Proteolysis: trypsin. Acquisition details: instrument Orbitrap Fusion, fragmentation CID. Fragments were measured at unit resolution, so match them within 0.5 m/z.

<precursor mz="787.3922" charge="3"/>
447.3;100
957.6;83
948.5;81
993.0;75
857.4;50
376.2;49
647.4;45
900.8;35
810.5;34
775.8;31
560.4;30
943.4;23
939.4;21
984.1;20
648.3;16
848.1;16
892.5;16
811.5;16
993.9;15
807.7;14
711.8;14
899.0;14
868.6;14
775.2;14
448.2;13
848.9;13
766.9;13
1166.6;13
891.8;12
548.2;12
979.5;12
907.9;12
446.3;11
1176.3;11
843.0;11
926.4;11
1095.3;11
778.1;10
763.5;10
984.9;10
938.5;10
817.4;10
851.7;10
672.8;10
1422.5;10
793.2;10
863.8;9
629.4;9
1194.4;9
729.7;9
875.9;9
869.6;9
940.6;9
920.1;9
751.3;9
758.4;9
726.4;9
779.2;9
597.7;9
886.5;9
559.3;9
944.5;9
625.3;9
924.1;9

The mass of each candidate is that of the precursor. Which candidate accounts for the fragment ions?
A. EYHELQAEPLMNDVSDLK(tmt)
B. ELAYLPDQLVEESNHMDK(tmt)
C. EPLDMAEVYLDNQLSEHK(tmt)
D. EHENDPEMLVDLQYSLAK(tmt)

D
Counting the matched b and y ions gives 3 for A, 3 for B, 3 for C and 22 for D.

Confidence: very high
Ions assigned: 376.2 = y1, 447.3 = y2, 448.2 = y2 isotope, 548.2 = b9++, 560.4 = y3, 597.7 = b10++, 629.4 = y4-H2O, 647.4 = y4, 648.3 = y4 isotope, 711.8 = b12++, 766.9 = b13-H2O++, 775.8 = b13++, 810.5 = y5, 811.5 = y5 isotope, 857.4 = b14++, 868.6 = y13++, 900.8 = b15++, 926.4 = y14++, 938.5 = y6, 948.5 = b16-H2O++, 957.6 = b16++, 984.1 = b17-H2O++, 993.0 = b17++, 1166.6 = y8, 1194.4 = b10